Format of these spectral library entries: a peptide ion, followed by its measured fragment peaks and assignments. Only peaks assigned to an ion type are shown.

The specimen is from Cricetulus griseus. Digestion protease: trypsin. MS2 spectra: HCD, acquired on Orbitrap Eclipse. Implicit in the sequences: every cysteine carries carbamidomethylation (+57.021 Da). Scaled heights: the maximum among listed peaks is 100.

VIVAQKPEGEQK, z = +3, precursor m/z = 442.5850
- 185.165 100 = a2
- 687.328 75 = y6
- 557.298 64 = y10++
- 507.765 36 = y9++
- 213.159 33 = b2
- 815.422 20 = y7
- 143.118 16 = internal VA-CO
- 613.842 11 = y11++
- 171.113 11 = internal VA
- 463.733 11 = y8-NH3++
- 147.113 11 = y1
- 275.171 9 = y2
- 408.214 9 = y7++
- 258.145 9 = y2-NH3
- 200.103 8 = internal AQ
- 299.172 8 = internal VAQ
- 463.240 7 = y8-H2O++
- 943.489 7 = y8
- 257.159 7 = y2-H2O
- 1014.522 7 = y9
- 548.787 7 = y10-NH3++
- 926.470 7 = y8-NH3
- 461.236 6 = y4
- 669.323 5 = y6-H2O
- 590.275 5 = y5
- 472.247 5 = y8++
- 413.166 5 = internal PEGE
Estimated probability: 99%